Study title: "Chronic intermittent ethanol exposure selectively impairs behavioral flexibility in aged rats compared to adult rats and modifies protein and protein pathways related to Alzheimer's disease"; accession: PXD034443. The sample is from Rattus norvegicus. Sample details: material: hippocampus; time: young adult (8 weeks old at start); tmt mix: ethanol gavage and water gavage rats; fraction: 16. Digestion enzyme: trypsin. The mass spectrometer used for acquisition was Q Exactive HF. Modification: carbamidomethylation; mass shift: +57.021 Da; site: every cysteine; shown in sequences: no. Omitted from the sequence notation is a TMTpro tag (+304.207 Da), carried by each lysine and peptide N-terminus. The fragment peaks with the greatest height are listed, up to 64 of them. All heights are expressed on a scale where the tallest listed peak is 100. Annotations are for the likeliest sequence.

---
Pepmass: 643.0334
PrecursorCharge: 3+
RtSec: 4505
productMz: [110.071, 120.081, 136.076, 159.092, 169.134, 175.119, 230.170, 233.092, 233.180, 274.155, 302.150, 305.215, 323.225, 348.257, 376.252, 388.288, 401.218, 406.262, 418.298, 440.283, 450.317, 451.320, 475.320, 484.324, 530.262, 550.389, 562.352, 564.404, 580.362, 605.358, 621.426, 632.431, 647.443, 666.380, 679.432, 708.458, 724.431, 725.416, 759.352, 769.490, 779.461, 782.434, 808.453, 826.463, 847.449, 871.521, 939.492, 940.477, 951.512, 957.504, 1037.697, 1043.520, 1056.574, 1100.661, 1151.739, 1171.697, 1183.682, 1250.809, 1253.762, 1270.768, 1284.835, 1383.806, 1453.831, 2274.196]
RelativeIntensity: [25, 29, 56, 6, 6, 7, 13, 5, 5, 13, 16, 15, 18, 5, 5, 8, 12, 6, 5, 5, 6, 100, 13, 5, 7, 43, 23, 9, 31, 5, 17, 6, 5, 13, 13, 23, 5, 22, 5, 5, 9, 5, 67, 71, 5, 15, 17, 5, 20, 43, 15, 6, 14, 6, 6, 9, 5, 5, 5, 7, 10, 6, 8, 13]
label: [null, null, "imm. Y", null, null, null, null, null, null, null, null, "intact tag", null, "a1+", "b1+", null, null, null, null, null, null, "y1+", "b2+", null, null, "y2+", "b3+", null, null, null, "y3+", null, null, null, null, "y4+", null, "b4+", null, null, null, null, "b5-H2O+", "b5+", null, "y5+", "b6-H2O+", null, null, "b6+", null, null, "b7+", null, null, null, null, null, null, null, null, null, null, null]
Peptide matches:
#1 AVSYTMVYSAVK (99%)
Modified residues: only the fixed ones | Chemical formula: C76[13C]14H145N15[15N]4O24S | Theoretical neutral mass: 1926.0782 Da | Precursor error: +0.1 ppm | Precursor neutral mass: 1926.078 Da